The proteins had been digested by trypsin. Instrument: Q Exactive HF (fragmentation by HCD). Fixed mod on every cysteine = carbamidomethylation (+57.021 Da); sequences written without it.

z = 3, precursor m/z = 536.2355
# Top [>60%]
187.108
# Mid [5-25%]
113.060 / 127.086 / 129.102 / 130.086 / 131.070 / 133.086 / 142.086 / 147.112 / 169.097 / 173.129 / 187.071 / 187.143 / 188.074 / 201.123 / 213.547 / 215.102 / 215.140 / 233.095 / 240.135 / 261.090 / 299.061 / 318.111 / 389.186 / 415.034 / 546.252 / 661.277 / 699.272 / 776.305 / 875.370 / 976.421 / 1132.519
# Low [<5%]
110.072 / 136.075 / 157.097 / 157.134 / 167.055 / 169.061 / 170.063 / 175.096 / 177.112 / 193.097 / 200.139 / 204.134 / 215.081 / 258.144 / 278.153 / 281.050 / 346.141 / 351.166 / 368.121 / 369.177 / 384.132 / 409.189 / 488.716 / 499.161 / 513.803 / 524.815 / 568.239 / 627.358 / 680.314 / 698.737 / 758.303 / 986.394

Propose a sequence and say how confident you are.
{"DVMEGVTVDDHMMK": 0.99}

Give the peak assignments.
[(147.11, "y1+"), (278.15, "y2+"), (409.19, "y3+"), (546.25, "y4+"), (661.28, "y5+"), (776.31, "y6+"), (875.37, "y7+"), (976.42, "y8+"), (488.72, "y8++"), (1132.52, "y10+"), (215.10, "b2+"), (346.14, "b3+"), (129.10, "y1-H2O+"), (130.09, "y1-NH3+"), (758.30, "y6-H2O+"), (187.11, "a2+"), (157.10, "internal GV"), (169.06, "internal EG-H2O"), (173.13, "internal VT-CO"), (187.07, "internal EG"), (201.12, "internal VT"), (233.10, "internal ME-CO"), (240.14, "internal GVT-H2O"), (258.14, "internal GVT"), (261.09, "internal ME"), (318.11, "internal MEG"), (368.12, "internal DDH"), (384.13, "internal DHM"), (499.16, "internal DDHM"), (110.07, "H immonium")]

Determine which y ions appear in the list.
y1, y2, y3, y4, y5, y6, y7, y8 and y10.

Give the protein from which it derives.
DBIRD complex subunit ZNF326 (ZNF326, Q5BKZ1), residues 388 to 401.

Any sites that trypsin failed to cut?
No missed cleavages.

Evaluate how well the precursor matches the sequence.
The mass error is +0.6 ppm, as the calculated m/z is 536.2352.